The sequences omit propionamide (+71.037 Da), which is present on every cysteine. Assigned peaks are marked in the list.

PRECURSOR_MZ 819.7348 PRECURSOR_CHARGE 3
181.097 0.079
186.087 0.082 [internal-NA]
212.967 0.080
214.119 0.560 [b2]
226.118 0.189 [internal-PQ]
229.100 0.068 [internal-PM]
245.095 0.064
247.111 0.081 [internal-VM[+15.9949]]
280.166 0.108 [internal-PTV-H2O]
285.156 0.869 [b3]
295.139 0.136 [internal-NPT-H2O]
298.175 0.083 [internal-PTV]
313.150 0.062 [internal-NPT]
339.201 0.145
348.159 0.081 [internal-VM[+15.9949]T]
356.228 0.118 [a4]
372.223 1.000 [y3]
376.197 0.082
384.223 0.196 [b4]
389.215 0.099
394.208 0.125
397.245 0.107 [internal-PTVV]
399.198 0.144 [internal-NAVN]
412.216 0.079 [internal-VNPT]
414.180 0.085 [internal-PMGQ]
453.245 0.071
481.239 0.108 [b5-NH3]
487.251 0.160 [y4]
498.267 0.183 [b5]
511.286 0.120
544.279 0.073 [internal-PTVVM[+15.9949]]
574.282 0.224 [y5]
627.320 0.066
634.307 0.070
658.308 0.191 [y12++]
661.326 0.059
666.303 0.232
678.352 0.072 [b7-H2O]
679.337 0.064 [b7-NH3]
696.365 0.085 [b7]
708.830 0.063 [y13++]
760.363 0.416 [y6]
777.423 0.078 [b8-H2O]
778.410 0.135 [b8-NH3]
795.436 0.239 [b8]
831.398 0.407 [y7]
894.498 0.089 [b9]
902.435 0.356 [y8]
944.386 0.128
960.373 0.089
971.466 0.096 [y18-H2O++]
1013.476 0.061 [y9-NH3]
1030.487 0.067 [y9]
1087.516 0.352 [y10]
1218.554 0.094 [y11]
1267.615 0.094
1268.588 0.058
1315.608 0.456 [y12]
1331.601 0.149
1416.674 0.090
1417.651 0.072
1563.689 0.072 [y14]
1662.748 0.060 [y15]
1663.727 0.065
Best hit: VNAVNPTVVM[+15.9949]TPMGQAAWSDPQK
Confidence in the match: firm, 99%
Elemental formula: C106H169N29O34S2
Calculated monoisotopic mass: 2456.1828 Da
Precursor mass error: -0.1 ppm
Explained intensity: 80%
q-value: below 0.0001
Source protein: L-xylulose reductase (DCXR, Q1JP75)
Taxon: Bos taurus
Measured neutral mass: 2456.183 Da
Stretches of unproven order: V1-N2, P6-T7, P21-K23

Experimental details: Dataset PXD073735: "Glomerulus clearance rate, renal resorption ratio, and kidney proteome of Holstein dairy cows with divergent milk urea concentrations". Sample species: Bos taurus. Protein cleavage by trypsin. Instrument: Q Exactive HF.